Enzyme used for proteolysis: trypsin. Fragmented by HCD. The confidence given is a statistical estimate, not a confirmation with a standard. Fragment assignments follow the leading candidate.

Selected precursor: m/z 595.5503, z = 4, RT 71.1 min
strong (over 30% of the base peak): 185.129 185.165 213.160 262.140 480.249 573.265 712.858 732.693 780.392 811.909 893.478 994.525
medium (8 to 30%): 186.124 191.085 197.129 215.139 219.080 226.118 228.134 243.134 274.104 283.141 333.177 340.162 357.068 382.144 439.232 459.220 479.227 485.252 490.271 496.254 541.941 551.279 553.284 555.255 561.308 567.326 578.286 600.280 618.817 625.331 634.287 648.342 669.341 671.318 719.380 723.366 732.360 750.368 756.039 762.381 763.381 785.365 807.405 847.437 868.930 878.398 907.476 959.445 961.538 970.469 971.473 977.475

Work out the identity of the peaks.
262.14 [y2 +DK], 333.18 [y3 +A], 480.25 [y4 +F], 723.37 [y6 +KD], 780.39 [y7 +G], 893.48 [y8 +L], 994.53 [y9 +T], 618.82 [y11^2 +NQ], 669.34 [y12^2 +T], 712.86 [y13^2 +S], 763.38 [y14^2 +T], 811.91 [y15^2 +P], 868.93 [y16^2 +N], 732.36 [y21^3], 756.04 [y22^3 +A], 185.13 [b2 +LA], 762.38 [y7-H2O], 553.28 [y10-NH3^2], 625.33 [b7-H2O], 186.12 [int. GK], 197.13 [int. TL-H2O], 215.14 [int. TL], 274.10 [int. TGD], 732.69 [y21^3 13C]

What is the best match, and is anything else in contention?
1. LATGDGKNPTSTNQTLGKDFADK | almost certain, 99%

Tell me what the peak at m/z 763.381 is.
m/z 763.381: y14^2, the last 14 residues (TSTNQTLGKDFADK), charge 2+.